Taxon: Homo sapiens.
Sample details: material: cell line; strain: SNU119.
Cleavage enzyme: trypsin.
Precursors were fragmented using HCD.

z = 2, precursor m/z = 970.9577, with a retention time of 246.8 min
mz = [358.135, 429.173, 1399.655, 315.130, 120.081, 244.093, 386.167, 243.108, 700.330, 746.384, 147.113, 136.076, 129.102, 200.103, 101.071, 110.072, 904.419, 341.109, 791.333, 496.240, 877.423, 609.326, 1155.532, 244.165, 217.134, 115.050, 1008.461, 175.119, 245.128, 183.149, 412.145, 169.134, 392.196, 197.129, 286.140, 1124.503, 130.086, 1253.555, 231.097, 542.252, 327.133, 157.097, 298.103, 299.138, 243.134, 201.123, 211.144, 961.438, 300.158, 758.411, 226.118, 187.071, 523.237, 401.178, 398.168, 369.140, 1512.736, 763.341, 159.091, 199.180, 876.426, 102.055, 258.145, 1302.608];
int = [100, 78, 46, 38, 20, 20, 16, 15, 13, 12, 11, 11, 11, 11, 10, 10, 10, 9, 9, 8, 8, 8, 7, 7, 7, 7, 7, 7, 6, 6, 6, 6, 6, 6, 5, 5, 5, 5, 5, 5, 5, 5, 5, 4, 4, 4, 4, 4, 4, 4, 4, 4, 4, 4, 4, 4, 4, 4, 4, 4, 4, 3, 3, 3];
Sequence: (carb)-AQDALPFFMMHLGYEK
Match confidence: near certain
Could also be: -
Modifications: carbamylation on the N-terminus | Formula: C89H129N21O24S2 | Monoisotopic mass: 1939.8961 Da | Bonds covered: 13 of 15 | Taxon: Homo sapiens
Marked peaks: 147.113 -> y1; 496.240 -> y4; 609.326 -> y5; 746.384 -> y6; 877.423 -> y7; 1008.461 -> y8; 1155.532 -> y9; 1302.608 -> y10; 1399.655 -> y11; 700.330 -> y11 2+; 1512.736 -> y12; 115.050 -> b1; 243.108 -> b2; 358.135 -> b3; 429.173 -> b4; 542.252 -> b5; 129.102 -> y1-H2O; 130.086 -> y1-NH3; 258.145 -> y2-H2O; 341.109 -> b3-NH3; 412.145 -> b4-NH3; 401.178 -> a4; 183.149 -> int(LP-CO); 187.071 -> int(DA); 211.144 -> int(LP); 217.134 -> int(PF-CO); 244.093 -> int(QD); 245.128 -> int(PF); 315.130 -> int(QDA); 392.196 -> int(PFF); 523.237 -> int(PFFM); 791.333 -> int(PFFMMH); 101.071 -> Imm-Q; 102.055 -> Imm-E; 110.072 -> Imm-H; 120.081 -> Imm-F; 136.076 -> Imm-Y